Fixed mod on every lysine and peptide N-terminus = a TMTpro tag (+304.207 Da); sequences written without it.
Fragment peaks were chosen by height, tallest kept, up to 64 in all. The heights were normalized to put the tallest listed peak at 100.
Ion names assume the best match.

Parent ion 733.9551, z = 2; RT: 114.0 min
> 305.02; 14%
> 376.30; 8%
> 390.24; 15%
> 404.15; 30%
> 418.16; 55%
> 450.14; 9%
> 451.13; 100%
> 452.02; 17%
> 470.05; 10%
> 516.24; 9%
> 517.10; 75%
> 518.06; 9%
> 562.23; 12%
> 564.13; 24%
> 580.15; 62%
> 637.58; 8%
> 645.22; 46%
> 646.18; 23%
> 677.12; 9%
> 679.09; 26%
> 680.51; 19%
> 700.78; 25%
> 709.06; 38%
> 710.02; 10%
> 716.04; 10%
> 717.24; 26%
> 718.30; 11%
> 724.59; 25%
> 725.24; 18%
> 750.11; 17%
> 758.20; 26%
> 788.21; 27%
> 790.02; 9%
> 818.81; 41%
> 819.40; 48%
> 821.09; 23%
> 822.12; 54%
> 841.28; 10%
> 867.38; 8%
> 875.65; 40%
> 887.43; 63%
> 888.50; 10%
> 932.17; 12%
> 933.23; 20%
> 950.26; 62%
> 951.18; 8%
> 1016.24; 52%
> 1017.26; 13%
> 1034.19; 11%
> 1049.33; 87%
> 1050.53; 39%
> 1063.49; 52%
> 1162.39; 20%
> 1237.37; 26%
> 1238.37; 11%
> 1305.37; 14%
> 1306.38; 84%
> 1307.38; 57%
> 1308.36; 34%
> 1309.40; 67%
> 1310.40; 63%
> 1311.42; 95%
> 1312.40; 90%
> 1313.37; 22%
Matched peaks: 390.24 a1, 418.16 b1, 451.13 y1, 452.02 y1 M+1, 517.10 b2, 518.06 b2 M+1, 580.15 y2, 645.22 b3, 646.18 b3 M+1, 709.06 y3, 710.02 y3 M+1, 724.59 parent-H2O++, 758.20 b4, 822.12 y4, 887.43 b5, 888.50 b5 M+1, 933.23 y5-NH3, 950.26 y5, 951.18 y5 M+1, 1016.24 b6, 1017.26 b6 M+1, 1049.33 y6
Hits:
  LVQLEEK, probability 0.50
  VLEAAVEK, probability 0.35
Another sequence also explains some of the peaks.
Precursor neutral mass: 1465.896 Da

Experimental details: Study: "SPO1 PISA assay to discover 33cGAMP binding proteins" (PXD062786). The material is from Bacillus phage SPO1. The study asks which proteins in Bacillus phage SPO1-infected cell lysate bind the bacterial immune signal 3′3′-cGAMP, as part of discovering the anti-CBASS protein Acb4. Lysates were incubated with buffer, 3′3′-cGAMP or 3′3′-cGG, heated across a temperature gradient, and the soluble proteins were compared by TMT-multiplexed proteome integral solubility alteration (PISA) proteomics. The sample: material: phage-infected cell lysate; extract: soluble protein after heat treatment (PISA); multiplexed conditions: buffer control, 3′3′-cGAMP 200 µM, 3′3′-cGG 200 µM; heat gradient 48–58 °C. Proteolytic enzyme: trypsin. The instrument in this experiment was Orbitrap Eclipse; ions were fragmented by CID. Expect fragment mass errors of up to 0.5 m/z.